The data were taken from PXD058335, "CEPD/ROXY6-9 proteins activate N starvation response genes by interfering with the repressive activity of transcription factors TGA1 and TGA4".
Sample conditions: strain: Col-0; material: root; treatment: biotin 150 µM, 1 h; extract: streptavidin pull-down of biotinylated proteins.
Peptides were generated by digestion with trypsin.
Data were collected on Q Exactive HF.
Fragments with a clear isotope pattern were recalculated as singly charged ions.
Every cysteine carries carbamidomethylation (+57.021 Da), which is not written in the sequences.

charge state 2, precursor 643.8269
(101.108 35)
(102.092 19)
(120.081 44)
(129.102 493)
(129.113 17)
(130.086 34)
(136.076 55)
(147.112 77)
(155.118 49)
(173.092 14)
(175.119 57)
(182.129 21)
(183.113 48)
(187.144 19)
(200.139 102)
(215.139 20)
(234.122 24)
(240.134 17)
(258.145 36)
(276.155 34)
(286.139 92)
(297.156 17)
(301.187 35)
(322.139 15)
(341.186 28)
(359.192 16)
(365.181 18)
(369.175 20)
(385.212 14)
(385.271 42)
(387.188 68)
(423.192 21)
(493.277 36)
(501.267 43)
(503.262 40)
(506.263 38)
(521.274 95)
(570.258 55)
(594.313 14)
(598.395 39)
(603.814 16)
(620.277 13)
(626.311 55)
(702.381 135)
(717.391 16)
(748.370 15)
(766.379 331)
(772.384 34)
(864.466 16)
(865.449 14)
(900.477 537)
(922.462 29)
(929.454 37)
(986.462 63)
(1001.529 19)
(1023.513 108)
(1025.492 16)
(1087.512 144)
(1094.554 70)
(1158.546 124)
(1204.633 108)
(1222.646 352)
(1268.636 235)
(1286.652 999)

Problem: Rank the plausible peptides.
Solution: KATGYPVFM[Oxidation]EK
Confidence: almost certain

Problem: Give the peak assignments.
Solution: 101.108: a1, 120.081: immonium F, 129.102: y1-H2O, 130.086: y1-NH3, 136.076: immonium Y, 147.112: y1, 182.129: b2-H2O, 183.113: b2-NH3, 200.139: b2, 258.145: y2-H2O, 276.155: y2, 301.187: b3, 322.139: TGY internal, 341.186: b4-NH3, 359.192: y3-CH4SO, 423.192: y3, 493.277: a5, 503.262: b5-H2O, 506.263: y4-CH4SO, 521.274: b5, 570.258: y4, 620.277: PVFM[Oxidation]E internal, 702.381: y6-CH4SO, 717.391: b7, 748.370: y6-H2O, 766.379: y6, 864.466: b8, 865.449: y7-CH4SO, 922.462: y8-CH4SO, 929.454: y7, 986.462: y8, 1023.513: y9-CH4SO, 1087.512: y9, 1094.554: y10-CH4SO, 1158.546: y10, 1286.652: precursor

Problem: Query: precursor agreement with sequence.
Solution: That is an error of +1.2 ppm, since the calculated m/z is 643.8261.